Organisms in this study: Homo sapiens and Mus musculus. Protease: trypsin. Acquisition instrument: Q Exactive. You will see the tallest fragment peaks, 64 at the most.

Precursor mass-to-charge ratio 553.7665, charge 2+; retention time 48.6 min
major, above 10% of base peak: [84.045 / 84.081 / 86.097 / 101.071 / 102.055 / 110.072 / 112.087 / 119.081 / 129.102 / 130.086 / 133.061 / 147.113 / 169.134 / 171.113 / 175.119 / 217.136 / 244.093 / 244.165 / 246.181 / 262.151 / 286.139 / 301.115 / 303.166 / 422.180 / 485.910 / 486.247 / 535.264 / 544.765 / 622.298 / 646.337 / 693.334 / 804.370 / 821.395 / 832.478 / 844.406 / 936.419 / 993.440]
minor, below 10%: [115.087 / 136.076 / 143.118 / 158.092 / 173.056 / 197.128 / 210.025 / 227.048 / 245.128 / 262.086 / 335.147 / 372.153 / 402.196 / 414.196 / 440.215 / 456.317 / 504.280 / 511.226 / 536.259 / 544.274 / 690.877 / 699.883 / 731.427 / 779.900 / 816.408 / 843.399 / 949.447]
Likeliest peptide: LGDQASISC[Carbamidomethyl]R (0.99)
Modifications: carbamidomethylation on C9
Matched intensity: 57%
Backbone bonds with an ion: 9 of 9
Annotation: y1 (175.119), y2 (335.147), y3 (422.180), y4 (535.264), y5 (622.298), y6 (693.334), y7 (821.395), y8 (936.419), y9 (993.440), b2 (171.113), b3 (286.139), b4 (414.196), y1-NH3 (158.092), y7-NH3 (804.370), y7-H2O++ (402.196), a2 (143.118), precursor-H2O++ (544.765), GD internal (173.056), DQ internal (244.093), GDQ internal (301.115), GDQA internal (372.153), imm(Q-NH3) (84.045), imm(L/I) (86.097), imm(Q) (101.071), imm(R-NH3) (112.087)